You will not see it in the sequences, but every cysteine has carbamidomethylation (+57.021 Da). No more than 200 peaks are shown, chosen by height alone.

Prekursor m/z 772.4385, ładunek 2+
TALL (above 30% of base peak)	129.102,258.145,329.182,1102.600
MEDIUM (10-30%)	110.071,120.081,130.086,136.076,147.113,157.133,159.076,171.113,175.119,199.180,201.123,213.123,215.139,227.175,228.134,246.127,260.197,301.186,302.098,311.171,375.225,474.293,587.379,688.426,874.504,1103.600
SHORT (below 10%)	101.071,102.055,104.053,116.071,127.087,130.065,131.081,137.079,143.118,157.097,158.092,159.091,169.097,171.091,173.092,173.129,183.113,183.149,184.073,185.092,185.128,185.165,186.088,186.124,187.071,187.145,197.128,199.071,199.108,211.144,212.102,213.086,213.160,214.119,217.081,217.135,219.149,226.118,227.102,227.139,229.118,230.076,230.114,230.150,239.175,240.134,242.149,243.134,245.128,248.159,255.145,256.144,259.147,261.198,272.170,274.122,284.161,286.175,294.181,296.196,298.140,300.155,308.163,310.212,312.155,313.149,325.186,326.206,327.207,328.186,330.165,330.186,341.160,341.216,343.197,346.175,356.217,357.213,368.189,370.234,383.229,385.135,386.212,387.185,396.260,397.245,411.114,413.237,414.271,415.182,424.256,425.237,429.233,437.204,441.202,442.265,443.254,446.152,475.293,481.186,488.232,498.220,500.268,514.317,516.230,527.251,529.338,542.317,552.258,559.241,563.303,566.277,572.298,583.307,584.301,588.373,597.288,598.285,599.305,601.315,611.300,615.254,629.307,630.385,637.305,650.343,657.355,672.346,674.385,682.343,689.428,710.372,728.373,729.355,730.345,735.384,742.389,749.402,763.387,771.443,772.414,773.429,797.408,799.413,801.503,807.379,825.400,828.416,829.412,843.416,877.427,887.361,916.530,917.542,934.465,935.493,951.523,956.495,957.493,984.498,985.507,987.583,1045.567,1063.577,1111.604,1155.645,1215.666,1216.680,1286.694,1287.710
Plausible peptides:
  TGVAIGEDITLVDLK, good
Mods: none | Formula: C68H118N16O24 | Calculated mass: 1542.8505 Da | Precursor mass error: +7.7 ppm | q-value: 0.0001 | From protein: Glutamate synthase [NADH] (en(am)-2, V5IN94) | Position in protein: 1824-1838 | Species: Neurospora crassa | Measured neutral mass: 1542.862 Da | Order taken from the database: T1-G2
Labelled peaks: 102.055 [immonium E] | 129.102 [y1-H2O] | 130.086 [y1-NH3] | 131.081 [a2] | 147.113 [y1] | 159.076 [b2] | 228.134 [int(GVA)] | 230.150 [a3] | 240.134 [b3-H2O] | 242.149 [int(AIG)] | 258.145 [b3] | 259.147 [b3 13C] | 260.197 [y2] | 261.198 [y2 13C] | 300.155 [int(IGE)] | 301.186 [a4] | 302.098 [int(GED)] | 311.171 [b4-H2O] | 312.155 [int(DIT-H2O)] | 328.186 [int(LVD)] | 329.182 [b4] | 330.165 [int(DIT)] | 330.186 [b4 13C] | 341.216 [int(GVAI)] | 357.213 [y3-H2O] | 375.225 [y3] | 414.271 [a5] | 415.182 [int(IGED)] | 424.256 [b5-H2O] | 429.233 [int(TLVD)] | 442.265 [b5] | 474.293 [y4] | 475.293 [y4 13C] | 587.379 [y5] | 688.426 [y6] | 689.428 [y6 13C] | 801.503 [y7] | 916.530 [y8] | 1045.567 [y9] | 1102.600 [y10] | 1103.600 [y10 13C] | 1215.666 [y11] | 1216.680 [y11 13C]

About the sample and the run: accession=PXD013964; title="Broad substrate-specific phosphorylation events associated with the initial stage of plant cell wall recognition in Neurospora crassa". Sampled organism(s): Neurospora crassa. Experimental condition: strain: FGSC 2489; genotype: wild type; medium: Vogel's salts, pre-grown on 2% sucrose; treatment: glucomannodextrins; dose: 2 mM; time: 2 minute. The peptides result from digestion with trypsin. Tandem mass spectra were obtained on Q Exactive.